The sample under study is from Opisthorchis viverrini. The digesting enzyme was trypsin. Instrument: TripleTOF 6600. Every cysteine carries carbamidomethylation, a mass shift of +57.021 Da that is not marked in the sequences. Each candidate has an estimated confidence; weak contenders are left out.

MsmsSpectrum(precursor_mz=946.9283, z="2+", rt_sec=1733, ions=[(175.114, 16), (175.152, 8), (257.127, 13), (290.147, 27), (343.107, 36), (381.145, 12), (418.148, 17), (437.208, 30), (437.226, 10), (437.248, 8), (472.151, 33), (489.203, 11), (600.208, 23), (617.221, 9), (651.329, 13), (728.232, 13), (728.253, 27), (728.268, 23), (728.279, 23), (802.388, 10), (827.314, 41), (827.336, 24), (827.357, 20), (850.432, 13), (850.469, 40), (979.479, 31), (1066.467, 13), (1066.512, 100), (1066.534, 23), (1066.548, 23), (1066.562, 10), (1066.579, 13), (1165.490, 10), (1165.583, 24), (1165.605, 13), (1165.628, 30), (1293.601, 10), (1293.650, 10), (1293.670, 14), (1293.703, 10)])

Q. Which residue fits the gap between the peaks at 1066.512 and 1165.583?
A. gap=99.071; residue=valine (V); residue mass=99.068

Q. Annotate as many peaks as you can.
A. y9 (1066.512), b3 (343.107), b4 (472.151), y8 (979.479), y3 (437.208), y2 (290.147), b7 (827.336), y10 (1165.583), b5 (600.208), b6 (728.268), y7 (850.432), y11 (1293.650)

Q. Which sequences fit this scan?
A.
  [Gln->pyro-Glu]-QACEQQVSEAQTLFDR (confident, 99%)

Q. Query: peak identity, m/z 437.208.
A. m/z 437.208 is due to y3, that is, the last 3 residues (FDR), charge 1+.

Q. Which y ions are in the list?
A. y2, y3, y7, y8, y9, y10 and y11.

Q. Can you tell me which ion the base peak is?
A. The peak at m/z 1066.512 comes from y9, that is, the last 9 residues (SEAQTLFDR), charge 1+.